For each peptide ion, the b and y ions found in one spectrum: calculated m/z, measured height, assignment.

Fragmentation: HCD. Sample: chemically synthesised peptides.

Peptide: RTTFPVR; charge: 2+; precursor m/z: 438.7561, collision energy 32
<pre>
175.1190 = 1.000 = y1
302.1661 = 0.066 = b5^2
359.2037 = 0.046 = b3
371.2401 = 0.112 = y3
506.2722 = 0.624 = b4
518.3085 = 0.089 = y4
603.3250 = 0.023 = b5
619.3562 = 0.228 = y5
702.3933 = 0.322 = b6
720.4039 = 0.343 = y6
</pre>

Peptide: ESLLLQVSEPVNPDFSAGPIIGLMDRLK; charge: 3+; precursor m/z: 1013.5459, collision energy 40
<pre>
147.1128 = 0.586 = y1
217.0819 = 0.815 = b2
260.1969 = 0.195 = y2
330.1660 = 1.000 = b3
416.2980 = 0.668 = y3
443.2500 = 0.481 = b4
662.3654 = 0.264 = y5
832.4709 = 0.766 = y7
945.5550 = 0.283 = y8
1155.6918 = 0.335 = y10
1212.7133 = 0.486 = y11
1370.7825 = 0.358 = y13
1517.8508 = 0.357 = y14
1729.9305 = 0.436 = y16
</pre>

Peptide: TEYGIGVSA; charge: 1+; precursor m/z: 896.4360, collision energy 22
<pre>
177.0870 = 0.019 = y2
231.0975 = 0.025 = b2
276.1554 = 0.006 = y3
333.1768 = 0.026 = y4
394.1609 = 0.039 = b3
446.2609 = 0.118 = y5
451.1823 = 0.224 = b4
503.2824 = 0.185 = y6
564.2664 = 0.444 = b5
621.2878 = 0.246 = b6
666.3457 = 0.379 = y7
720.3563 = 1.000 = b7
795.3883 = 0.004 = y8
807.3883 = 0.262 = b8
</pre>

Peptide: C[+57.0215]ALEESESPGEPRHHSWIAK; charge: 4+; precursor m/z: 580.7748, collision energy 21
<pre>
232.0750 = 0.099 = b2
345.1591 = 0.062 = b3
472.2495 = 0.612 = y12^3
474.2017 = 0.063 = b4
501.2601 = 0.409 = y13^3
544.2744 = 0.045 = y14^3
566.3121 = 0.108 = y9^2
573.2850 = 0.105 = y15^3
603.2443 = 0.107 = b5
616.2992 = 0.055 = y16^3
659.3442 = 0.155 = y11^2
690.2763 = 0.079 = b6
697.0081 = 0.186 = y18^3
707.8705 = 1.000 = y12^2
751.3866 = 0.395 = y13^2
815.9079 = 0.105 = y14^2
819.3189 = 0.160 = b7
859.4239 = 0.064 = y15^2
906.3510 = 0.042 = b8
923.9452 = 0.040 = y16^2
</pre>

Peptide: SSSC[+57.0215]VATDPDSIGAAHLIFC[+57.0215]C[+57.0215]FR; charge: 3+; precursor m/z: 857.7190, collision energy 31
<pre>
175.0713 = 0.073 = b2
175.1190 = 0.122 = y1
322.1874 = 0.041 = y2
422.1340 = 0.118 = b4
482.2180 = 0.030 = y3
521.2025 = 0.055 = b5
576.7757 = 0.039 = y8^2
612.2943 = 0.040 = y9^2
642.2487 = 0.091 = y4
676.3235 = 0.096 = y11^2
732.8656 = 0.068 = y12^2
776.3816 = 0.180 = y13^2
789.3171 = 0.153 = y5
882.4214 = 1.000 = y15^2
902.4011 = 0.204 = y6
939.9349 = 0.243 = y16^2
990.4587 = 0.315 = y17^2
1015.4852 = 0.181 = y7
1025.9773 = 0.531 = y18^2
1075.5115 = 0.150 = y19^2
1152.5441 = 0.180 = y8
1155.5269 = 0.035 = y20^2
1223.5812 = 0.125 = y9
1294.6183 = 0.051 = y10
1351.6398 = 0.256 = y11
</pre>

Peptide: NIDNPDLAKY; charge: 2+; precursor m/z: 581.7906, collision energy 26
<pre>
182.0812 = 0.041 = y1
228.1343 = 0.270 = b2
310.1761 = 0.126 = y2
343.1612 = 0.078 = b3
353.6921 = 0.017 = y6^2
381.2133 = 0.073 = y3
410.7136 = 0.007 = y7^2
457.2041 = 0.049 = b4
494.2973 = 0.043 = y4
524.7691 = 0.026 = y9^2
609.3243 = 0.011 = y5
669.2839 = 0.010 = b6
706.3770 = 0.279 = y6
782.3679 = 0.018 = b7
820.4199 = 0.174 = y7
853.4050 = 0.050 = b8
935.4469 = 1.000 = y8
981.5000 = 0.008 = b9
1048.5310 = 0.022 = y9
</pre>

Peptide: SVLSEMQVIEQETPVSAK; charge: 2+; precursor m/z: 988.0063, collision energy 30
<pre>
147.1128 = 0.119 = y1
187.1077 = 0.237 = b2
218.1499 = 0.099 = y2
300.1918 = 0.197 = b3
305.1819 = 0.296 = y3
387.2238 = 0.073 = b4
501.3031 = 0.760 = y5
516.2664 = 0.080 = b5
602.3508 = 0.188 = y6
731.3934 = 0.144 = y7
775.3655 = 0.110 = b7
859.4520 = 0.176 = y8
874.4339 = 0.221 = b8
987.5179 = 0.083 = b9
988.4946 = 1.000 = y9
1101.5786 = 0.567 = y10
1200.6471 = 0.276 = y11
1328.7056 = 0.167 = y12
1459.7461 = 0.162 = y13
1588.7887 = 0.065 = y14
</pre>

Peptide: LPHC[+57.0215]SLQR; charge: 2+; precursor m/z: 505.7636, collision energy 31
<pre>
175.1190 = 0.065 = y1
211.1441 = 0.036 = b2
252.1505 = 0.004 = y4^2
303.1775 = 0.006 = y2
348.2030 = 0.025 = b3
400.6952 = 1.000 = y6^2
416.2616 = 0.004 = y3
449.2216 = 0.473 = y7^2
503.2936 = 0.086 = y4
508.2337 = 0.004 = b4
663.3243 = 0.254 = y5
800.3832 = 0.175 = y6
897.4360 = 0.030 = y7
</pre>

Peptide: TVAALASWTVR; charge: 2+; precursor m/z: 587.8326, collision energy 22
<pre>
175.1190 = 0.041 = y1
201.1234 = 0.543 = b2
272.1605 = 0.264 = b3
274.1874 = 0.058 = y2
343.1976 = 0.298 = b4
375.2350 = 0.087 = y3
416.7374 = 0.046 = y7^2
452.2560 = 0.011 = y8^2
456.2816 = 0.191 = b5
487.7745 = 0.166 = y9^2
527.3188 = 0.098 = b6
537.3087 = 0.017 = y10^2
561.3143 = 0.143 = y4
614.3508 = 0.033 = b7
648.3464 = 0.428 = y5
719.3835 = 0.753 = y6
800.4301 = 0.011 = b8
832.4676 = 0.414 = y7
901.4778 = 0.014 = b9
903.5047 = 0.277 = y8
974.5418 = 1.000 = y9
1000.5462 = 0.004 = b10
</pre>